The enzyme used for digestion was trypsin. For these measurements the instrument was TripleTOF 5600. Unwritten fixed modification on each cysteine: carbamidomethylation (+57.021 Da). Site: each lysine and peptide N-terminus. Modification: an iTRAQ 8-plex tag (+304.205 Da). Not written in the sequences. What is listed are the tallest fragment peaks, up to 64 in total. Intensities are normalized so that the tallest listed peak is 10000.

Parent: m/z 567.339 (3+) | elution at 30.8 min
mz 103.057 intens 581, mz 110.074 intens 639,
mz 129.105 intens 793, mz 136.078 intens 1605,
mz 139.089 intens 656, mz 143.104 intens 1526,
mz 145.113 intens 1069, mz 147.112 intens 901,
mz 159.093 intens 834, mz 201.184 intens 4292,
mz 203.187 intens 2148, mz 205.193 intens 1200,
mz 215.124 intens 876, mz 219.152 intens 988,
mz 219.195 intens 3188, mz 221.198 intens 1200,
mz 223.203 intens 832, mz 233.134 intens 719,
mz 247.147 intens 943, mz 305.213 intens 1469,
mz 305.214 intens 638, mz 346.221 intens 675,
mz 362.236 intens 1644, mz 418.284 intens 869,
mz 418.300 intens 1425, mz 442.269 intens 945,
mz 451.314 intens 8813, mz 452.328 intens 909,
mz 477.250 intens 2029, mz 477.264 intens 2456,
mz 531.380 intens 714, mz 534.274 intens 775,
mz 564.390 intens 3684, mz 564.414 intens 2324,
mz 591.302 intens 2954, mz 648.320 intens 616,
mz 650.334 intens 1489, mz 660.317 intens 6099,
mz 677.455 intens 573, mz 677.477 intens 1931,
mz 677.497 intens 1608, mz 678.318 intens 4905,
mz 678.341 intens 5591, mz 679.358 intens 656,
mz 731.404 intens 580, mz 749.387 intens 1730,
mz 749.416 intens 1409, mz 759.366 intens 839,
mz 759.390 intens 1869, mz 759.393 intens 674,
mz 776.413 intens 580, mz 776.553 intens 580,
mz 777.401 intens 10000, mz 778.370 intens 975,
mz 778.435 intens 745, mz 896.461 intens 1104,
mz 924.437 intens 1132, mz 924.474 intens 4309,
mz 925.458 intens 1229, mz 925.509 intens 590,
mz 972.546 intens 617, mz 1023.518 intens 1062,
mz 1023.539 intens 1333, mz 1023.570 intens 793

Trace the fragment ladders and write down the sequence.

Precursor m/z = 567.339, charge = 3+, neutral mass = 1698.995 Da.

The y ladder begins at 19.018 (water plus a proton) and is read from the C-terminus:
y1 451.314: +432.296 = K(+304.21)
y3 677.477: +226.163 = perhaps L/I + L/I
y4 776.553: +99.076 = V
Intact peptide (MH+) less the final y ion: 923.45 = a stretch that the mass alone does not identify

b ions in order from the N-terminus, measured from a proton (1.007):
b1 362.236: +361.229 = G with the terminal +304.21
b2 477.264: +115.028 = D
b3 534.274: +57.010 = G
b4 591.302: +57.028 = G
b5 678.341: +87.039 = S
b6 777.401: +99.060 = V
b7 924.474: +147.073 = F
b8 1023.539: +99.065 = V
From: last b ion; to: whole peptide (MH+ - H2O); difference: 658.45 = a stretch that the mass alone does not identify

Reading, N- to C-terminus: GDGGSVFV[226.163]K (unresolved stretches are given as masses).

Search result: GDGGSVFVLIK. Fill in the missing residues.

226.163: LI, 226.168 by calculation
Peptide mass: 1699.013 Da (calculated).

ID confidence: 0.99
Peaks accounted for:
mz,ion
777.401,b6
451.314,y1
660.317,b5-H2O
678.341,b5
924.474,b7
591.302,b4
477.264,b2
677.477,y3
362.236,b1
305.213,intact tag
1023.539,b8
534.274,b3
759.393,b6-H2O
776.553,y4